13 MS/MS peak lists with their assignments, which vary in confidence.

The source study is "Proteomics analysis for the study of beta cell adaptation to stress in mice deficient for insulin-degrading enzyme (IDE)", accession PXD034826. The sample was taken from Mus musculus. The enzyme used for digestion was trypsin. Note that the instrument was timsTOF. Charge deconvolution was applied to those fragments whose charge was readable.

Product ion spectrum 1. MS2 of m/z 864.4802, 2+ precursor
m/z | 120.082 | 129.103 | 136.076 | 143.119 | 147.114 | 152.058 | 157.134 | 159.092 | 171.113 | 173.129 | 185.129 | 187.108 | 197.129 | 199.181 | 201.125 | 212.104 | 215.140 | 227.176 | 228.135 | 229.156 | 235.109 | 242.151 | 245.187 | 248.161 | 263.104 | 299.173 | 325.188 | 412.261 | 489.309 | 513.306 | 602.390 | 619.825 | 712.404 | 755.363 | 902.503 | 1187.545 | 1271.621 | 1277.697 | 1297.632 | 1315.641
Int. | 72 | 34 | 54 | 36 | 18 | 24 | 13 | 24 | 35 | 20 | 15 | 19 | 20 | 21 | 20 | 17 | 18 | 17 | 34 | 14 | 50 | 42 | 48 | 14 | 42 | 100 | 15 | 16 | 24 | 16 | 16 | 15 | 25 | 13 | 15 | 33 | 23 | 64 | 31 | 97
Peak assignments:
b3+	299.173
y2+	245.187
internal-GAL	242.151
a2+	143.119
b2+	171.113
internal-VGA	228.135
b7+	712.404
y2-H2O+	227.176
b4+	412.261
b5+	513.306
Top hit: AVQLTQALDTNTVGALL (prob. 0.90)
Chemical formula: C75H130N20O26 | Protein: Protein transport protein Sec31A (Sec31a, Q3UPL0) | Residues whose order the peaks leave open: A1-V2, Q6-A7, L8-A15

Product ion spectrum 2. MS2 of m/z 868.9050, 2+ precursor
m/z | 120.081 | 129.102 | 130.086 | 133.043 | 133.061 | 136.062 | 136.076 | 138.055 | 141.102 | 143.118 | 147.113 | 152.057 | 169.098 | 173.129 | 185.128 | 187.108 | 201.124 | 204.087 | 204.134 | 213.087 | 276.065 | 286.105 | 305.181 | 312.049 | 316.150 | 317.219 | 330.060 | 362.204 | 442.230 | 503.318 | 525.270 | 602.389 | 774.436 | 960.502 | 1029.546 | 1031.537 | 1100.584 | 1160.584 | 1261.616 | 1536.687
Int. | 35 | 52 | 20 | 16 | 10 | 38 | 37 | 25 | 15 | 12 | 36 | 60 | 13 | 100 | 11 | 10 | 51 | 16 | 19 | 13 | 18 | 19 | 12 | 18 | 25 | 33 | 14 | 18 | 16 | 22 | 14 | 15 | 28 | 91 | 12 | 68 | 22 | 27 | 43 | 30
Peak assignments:
a2+	173.129
y10+	960.502
y11+	1031.537
y1-H2O+	129.102
b2+	201.124
y13+	1261.616
y1+	147.113
y3+	317.219
y15+	1536.687
y8+	774.436
y12+	1160.584
b3+	316.150
y5+	503.318
y1-NH3+	130.086
internal-DC(cam)	276.065
imm. C(cam)	133.043
y6+	602.389
internal-VS-H2O	169.098
internal-VS	187.108
Top hit: TVDC(cam)TEAGEGDVSVGIK (prob. 0.99)
Chemical formula: C70H117N19O30S | Protein: Filamin-B (Flnb, Q80X90) | Residues whose order the peaks leave open: T1-V2, G8-E9, G10-D11, S13-V14, G15-I16

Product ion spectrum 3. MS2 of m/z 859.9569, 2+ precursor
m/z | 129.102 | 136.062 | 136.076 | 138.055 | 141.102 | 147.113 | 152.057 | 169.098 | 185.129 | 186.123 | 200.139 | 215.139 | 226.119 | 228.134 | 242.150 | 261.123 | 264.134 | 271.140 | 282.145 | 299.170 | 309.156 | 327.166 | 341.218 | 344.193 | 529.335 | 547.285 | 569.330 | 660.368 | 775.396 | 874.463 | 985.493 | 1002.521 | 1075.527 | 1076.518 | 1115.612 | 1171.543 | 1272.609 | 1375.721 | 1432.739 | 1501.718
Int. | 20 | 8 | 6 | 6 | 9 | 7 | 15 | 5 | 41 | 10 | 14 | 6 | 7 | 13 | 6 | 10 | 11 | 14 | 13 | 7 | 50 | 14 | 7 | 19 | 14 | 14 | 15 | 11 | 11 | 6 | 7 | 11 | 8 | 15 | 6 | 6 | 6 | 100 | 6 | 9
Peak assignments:
y13+	1375.721
y1-H2O+	129.102
b3+	344.193
b3-NH3+	327.166
y6+	547.285
internal-IGG	228.134
y7+	660.368
y8+	775.396
y10+	1002.521
internal-IQV	341.218
y1+	147.113
y10-NH3+	985.493
imm. Y	136.076
y11+	1115.612
y9+	874.463
Top hit: KTNPYIQVDIGGGQTK (prob. 0.75)

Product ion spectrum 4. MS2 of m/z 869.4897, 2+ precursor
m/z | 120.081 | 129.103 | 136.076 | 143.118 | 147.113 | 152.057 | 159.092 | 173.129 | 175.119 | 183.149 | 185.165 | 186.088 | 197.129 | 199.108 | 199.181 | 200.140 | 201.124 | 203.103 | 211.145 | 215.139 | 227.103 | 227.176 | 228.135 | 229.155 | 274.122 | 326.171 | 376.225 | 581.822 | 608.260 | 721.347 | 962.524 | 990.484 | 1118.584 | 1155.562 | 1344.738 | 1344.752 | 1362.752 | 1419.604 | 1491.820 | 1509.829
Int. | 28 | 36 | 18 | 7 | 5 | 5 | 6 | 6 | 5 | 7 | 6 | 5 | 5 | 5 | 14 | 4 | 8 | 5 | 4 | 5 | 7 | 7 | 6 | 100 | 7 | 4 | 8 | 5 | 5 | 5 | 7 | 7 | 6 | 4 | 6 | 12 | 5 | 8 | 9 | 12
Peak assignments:
y2+	229.155
imm. F	120.081
a2+	199.181
b13+	1509.829
b12-H2O+	1344.752
b13-H2O+	1491.820
y3+	376.225
internal-LS	201.124
b2+	227.176
b8+	962.524
internal-LS-CO	173.129
internal-PC(cam)NHVL	721.347
internal-PC(cam)NHV	608.260
b10++	581.822
b12+	1362.752
y2-H2O+	211.145
Top hit: IIKPC(cam)NHVLSLSFPI (prob. 0.85)
Chemical formula: C81H132N20O20S | Protein: Glutamate dehydrogenase 1, mitochondrial (Glud1, P26443) | Residues whose order the peaks leave open: K3-V8, L9-S10, L11-S12, P14-I15

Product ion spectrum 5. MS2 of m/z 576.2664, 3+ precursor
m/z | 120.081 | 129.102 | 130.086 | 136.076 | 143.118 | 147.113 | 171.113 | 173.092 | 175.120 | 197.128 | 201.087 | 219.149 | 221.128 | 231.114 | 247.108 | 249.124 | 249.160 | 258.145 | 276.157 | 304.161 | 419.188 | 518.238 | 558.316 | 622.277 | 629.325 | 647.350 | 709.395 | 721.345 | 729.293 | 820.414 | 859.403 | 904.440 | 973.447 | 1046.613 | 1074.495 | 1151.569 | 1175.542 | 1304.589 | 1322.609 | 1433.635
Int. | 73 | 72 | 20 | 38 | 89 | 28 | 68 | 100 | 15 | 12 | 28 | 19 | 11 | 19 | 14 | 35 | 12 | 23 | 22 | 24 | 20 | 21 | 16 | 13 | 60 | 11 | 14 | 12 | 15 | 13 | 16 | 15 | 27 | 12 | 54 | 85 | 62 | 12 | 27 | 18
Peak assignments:
a2+	143.118
imm. F	120.081
y1-H2O+	129.102
b2+	171.113
b10-H2O+	1175.542
y1+	147.113
b11+	1322.609
y2-H2O+	258.145
y2+	276.157
y1-NH3+	130.086
b12-H2O+	1433.635
b8-NH3+	859.403
b11-H2O+	1304.589
Top hit: VAEFTTNLM(cam)EEEEK (prob. 0.25)

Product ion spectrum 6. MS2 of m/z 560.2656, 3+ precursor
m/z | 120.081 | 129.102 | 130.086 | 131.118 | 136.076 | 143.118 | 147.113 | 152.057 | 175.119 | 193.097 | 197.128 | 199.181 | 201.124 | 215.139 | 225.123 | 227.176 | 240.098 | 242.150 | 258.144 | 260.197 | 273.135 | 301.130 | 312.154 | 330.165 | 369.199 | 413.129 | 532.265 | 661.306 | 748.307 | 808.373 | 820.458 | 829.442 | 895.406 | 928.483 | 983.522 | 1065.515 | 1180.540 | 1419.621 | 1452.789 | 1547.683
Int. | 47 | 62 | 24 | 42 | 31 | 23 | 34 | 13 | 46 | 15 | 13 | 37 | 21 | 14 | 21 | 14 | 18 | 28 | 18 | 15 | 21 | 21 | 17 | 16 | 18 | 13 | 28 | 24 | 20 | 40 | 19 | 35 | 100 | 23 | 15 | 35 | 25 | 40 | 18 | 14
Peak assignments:
y6+	895.406
imm. F	120.081
y1+	175.119
y11-H2O+	1419.621
y5+	808.373
y8+	1065.515
imm. Y	136.076
y3+	532.265
b2+	242.150
y9+	1180.540
y4+	661.306
b2-NH3+	225.123
internal-IS	201.124
y2+	369.199
internal-GIS	258.144
y12-H2O+	1547.683
Top hit: LQQEDGISFEYH(cam)R (prob. 0.90)
Chemical formula: C73H107N21O25 | Protein: Carboxypeptidase E (Cpe, Q00493) | Residues whose order the peaks leave open: L1-Q2, Q3-E4, G6-I7

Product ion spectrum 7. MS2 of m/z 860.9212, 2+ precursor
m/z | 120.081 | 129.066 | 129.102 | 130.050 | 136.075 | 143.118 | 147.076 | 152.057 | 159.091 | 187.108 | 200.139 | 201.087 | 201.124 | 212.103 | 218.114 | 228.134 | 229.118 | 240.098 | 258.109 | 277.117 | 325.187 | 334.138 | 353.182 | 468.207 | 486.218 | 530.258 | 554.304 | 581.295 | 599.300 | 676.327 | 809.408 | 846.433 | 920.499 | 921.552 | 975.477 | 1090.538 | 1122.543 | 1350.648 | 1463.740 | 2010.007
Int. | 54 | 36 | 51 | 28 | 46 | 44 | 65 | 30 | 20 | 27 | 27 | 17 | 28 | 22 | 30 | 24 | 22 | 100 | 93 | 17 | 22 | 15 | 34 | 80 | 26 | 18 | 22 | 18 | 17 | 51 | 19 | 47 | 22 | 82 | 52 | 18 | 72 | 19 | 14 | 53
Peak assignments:
b2-H2O+	240.098
b2+	258.109
b4-H2O+	468.207
y10+	1122.543
y1+	147.076
imm. F	120.081
y9+	975.477
y6+	676.327
y8+	846.433
y1-H2O+	129.066
b3-H2O+	353.182
y2+	218.114
internal-ID-CO	201.124
y1-NH3+	130.050
b4+	486.218
internal-ID	229.118
y12+	1350.648
b5-H2O+	581.295
y2-NH3+	201.087
b5+	599.300
internal-FE	277.117
internal-FEG	334.138
y13+	1463.740
Top hit: EQIDIFEGIKDSQAQ (prob. 0.99)
Chemical formula: C74H117N19O28 | Protein: Succinate--CoA ligase [GDP-forming] subunit beta, mitochondrial (Suclg2, Q9Z2I8) | Residues whose order the peaks leave open: E1-Q2, G8-I9, K10-Q13

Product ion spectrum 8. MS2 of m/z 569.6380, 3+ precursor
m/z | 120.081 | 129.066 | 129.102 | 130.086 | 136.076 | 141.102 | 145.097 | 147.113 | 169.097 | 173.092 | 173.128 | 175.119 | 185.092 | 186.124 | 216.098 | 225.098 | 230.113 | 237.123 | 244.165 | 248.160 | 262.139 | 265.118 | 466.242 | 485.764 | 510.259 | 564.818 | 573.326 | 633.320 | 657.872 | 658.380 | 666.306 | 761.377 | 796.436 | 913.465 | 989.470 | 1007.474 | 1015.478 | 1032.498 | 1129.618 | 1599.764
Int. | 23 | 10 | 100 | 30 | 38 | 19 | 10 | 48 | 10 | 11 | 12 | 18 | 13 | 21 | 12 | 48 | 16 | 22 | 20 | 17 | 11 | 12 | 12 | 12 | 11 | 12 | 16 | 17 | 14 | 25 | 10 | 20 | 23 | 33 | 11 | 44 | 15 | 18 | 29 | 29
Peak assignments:
y1-H2O+	129.102
y1+	147.113
imm. Y	136.076
y1-NH3+	130.086
y10+	1129.618
y7+	796.436
b3+	230.113
y12++	657.872
b2+	129.066
Top hit: GATYGKPVHHGVNQ(deam)LK (prob. 0.40); or GATYGKPVHHGVN(deam)QLK (prob. 0.35)
The doubt is over which residue is modified.

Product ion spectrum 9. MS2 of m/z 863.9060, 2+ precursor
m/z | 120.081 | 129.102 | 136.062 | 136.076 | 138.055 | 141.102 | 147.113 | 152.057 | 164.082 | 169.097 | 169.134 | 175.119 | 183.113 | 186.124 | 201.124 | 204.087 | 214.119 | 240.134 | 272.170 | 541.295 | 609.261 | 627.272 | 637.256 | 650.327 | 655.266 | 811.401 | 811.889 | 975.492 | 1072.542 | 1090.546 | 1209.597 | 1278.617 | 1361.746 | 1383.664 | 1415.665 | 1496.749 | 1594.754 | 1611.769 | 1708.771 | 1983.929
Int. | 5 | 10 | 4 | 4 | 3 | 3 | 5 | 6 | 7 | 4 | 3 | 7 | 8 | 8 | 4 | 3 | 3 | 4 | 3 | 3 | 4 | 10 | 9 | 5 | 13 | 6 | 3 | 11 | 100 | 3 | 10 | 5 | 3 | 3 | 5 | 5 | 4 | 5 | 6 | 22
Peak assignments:
y10+	1072.542
b6+	655.266
y9+	975.492
a6+	627.272
y11+	1209.597
b6-H2O+	637.256
internal-IS-H2O	183.113
y1+	175.119
y12-H2O+	1278.617
y6+	650.327
y14+	1496.749
y15+	1611.769
imm. Y	136.076
internal-IS	201.124
y15-NH3+	1594.754
internal-AP	169.097
y13+	1383.664
internal-AP-CO	141.102
y2+	272.170
Top hit: N(deam)DISSHPPVEGSYAPR (prob. 0.98)
Chemical formula: C74H111N21O27 | Protein: Staphylococcal nuclease domain-containing protein 1 (Snd1, Q78PY7) | Residues whose order the peaks leave open: P8-E10, G11-A14

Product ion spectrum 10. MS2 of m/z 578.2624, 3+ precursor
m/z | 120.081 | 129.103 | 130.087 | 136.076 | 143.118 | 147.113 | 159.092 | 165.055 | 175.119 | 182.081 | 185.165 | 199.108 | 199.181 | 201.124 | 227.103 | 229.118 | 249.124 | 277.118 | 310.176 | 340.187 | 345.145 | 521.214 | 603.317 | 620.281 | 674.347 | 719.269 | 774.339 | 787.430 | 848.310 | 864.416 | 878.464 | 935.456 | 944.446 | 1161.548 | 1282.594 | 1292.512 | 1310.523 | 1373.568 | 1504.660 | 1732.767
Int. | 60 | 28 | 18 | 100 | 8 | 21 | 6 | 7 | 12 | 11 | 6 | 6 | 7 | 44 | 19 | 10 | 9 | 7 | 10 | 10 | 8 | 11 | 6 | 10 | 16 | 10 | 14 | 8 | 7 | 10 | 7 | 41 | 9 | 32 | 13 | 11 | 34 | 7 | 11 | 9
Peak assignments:
imm. Y	136.076
imm. F	120.081
a2+	201.124
b11+	1310.523
y1-H2O+	129.103
y1+	147.113
y1-NH3+	130.087
b11-H2O+	1292.512
y12+	1504.660
b6+	719.269
y2+	310.176
b2+	229.118
parent+	1732.767
b7+	848.310
y11-H2O+	1373.568
Top hit: DLISHDELFSDIYK + a calcium ion in place of two protons (+37.947 Da) (site open) (prob. 0.40)

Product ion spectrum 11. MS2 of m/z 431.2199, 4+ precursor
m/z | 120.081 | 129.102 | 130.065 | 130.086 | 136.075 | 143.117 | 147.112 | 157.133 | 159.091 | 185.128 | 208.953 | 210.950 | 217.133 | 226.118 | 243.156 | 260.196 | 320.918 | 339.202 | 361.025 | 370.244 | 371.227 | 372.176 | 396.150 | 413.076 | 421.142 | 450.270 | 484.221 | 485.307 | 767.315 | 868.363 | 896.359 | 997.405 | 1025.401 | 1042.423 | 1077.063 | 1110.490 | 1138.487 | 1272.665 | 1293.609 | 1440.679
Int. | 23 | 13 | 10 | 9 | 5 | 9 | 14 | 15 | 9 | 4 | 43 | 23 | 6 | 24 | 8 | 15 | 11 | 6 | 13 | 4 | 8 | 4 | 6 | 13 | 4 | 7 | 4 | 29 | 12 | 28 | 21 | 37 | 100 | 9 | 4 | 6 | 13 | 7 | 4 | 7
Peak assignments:
b8+	1025.401
a8+	997.405
y4+	485.307
a7+	868.363
internal-PQ	226.118
imm. F	120.081
b7+	896.359
y2+	260.196
a2+	157.133
y1+	147.112
y1-H2O+	129.102
b9+	1138.487
imm. W	159.091
y1-NH3+	130.086
y4++	243.156
y3-NH3+	371.227
y11+	1440.679
a9+	1110.490
internal-PQI	339.202
y10+	1293.609
y3-H2O+	370.244
b2+	185.128
Top hit: ALPFWNEEIVPQIK, carrying a calcium ion in place of two protons (+37.947 Da) at an undetermined site (prob. 0.90)
Protein: Phosphoglycerate mutase 1 (Pgam1, Q9DBJ1)

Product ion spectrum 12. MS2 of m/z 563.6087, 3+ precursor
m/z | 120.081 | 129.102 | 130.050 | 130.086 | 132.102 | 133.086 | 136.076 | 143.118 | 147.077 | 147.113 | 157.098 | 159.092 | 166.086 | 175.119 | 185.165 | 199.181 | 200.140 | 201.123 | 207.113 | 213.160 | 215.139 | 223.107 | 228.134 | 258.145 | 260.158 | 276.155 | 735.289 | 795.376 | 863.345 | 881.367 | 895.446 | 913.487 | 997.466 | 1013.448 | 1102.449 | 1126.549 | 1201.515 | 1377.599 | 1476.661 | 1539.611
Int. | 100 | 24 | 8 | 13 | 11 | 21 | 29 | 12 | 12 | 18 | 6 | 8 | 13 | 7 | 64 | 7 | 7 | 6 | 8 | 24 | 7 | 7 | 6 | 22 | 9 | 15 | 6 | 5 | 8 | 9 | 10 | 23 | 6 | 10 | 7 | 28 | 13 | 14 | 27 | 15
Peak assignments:
imm. F	120.081
a2+	185.165
y13+	1476.661
y1-H2O+	129.102
b2+	213.160
y2-H2O+	258.145
y1+	147.113
y2+	276.155
y12+	1377.599
y1-NH3+	130.086
internal-VG	157.098
internal-VGA	228.134
y14++	795.376
Top hit: VLVGANFEEVAFDEK with a sodium ion in place of a proton (+21.982 Da) (unlocalised) (prob. 0.40)

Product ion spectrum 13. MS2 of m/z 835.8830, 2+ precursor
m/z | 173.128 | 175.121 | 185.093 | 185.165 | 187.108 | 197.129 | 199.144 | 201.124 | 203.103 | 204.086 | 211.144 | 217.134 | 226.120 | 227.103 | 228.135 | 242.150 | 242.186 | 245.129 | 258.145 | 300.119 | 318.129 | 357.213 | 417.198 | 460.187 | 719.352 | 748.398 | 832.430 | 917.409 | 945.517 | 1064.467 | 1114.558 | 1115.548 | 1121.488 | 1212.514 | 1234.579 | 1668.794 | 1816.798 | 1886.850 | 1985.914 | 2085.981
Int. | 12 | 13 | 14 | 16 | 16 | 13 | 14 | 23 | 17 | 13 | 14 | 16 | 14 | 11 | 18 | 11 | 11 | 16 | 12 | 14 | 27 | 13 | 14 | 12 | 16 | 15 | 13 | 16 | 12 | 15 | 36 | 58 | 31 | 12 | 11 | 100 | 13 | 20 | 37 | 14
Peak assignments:
b10+	1121.488
y2-H2O+	203.103
b8+	917.409
b9+	1064.467
b11+	1234.579
Top hit: TFSHELSDFGLESTT (prob. 0.80)